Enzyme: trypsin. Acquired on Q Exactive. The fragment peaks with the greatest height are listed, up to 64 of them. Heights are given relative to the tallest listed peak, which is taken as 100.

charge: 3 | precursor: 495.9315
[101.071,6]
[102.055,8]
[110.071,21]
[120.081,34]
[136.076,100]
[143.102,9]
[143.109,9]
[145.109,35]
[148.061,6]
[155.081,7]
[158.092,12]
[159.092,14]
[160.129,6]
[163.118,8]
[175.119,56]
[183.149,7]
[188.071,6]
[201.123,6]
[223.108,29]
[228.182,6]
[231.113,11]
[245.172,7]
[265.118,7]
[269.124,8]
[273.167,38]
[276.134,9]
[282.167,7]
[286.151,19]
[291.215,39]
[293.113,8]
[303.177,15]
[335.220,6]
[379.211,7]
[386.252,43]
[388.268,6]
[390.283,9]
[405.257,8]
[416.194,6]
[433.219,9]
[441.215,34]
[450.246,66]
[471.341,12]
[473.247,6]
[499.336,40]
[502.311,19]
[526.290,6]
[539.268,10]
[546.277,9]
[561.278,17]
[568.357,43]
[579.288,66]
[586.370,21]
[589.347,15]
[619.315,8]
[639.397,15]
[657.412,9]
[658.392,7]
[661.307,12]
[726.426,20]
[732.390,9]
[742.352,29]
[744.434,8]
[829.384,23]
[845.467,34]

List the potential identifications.
[+144.1021]-QLLSASYEFQR 0.99

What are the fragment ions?
175.119 y1 | 303.177 y2 | 450.246 y3 | 579.288 y4 | 742.352 y5 | 829.384 y6 | 273.167 b1 | 386.252 b2 | 499.336 b3 | 586.370 b4 | 657.412 b5 | 744.434 b6 | 158.092 y1-17 | 286.151 y2-17 | 433.219 y3-17 | 561.278 y4-18 | 568.357 b4-18 | 639.397 b5-18 | 726.426 b6-18 | 245.172 a1 | 471.341 a3 | 201.123 int(LS) | 265.118 int(YE-28) | 276.134 int(FQ) | 293.113 int(YE) | 101.071 immonium Q | 102.055 immonium E | 120.081 immonium F | 136.076 immonium Y | 145.109 cleaved tag

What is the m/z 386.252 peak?
You are looking at b2 at m/z 386.252, which corresponds to the first 2 residues (QL), charge 1+.

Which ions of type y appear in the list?
y1, y2, y3, y4, y5 and y6.

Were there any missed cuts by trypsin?
No missed sites.

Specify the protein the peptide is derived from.
m-AAA protease-interacting protein 1, mitochondrial (Maip1, Q8BHE8), residues 259 to 269.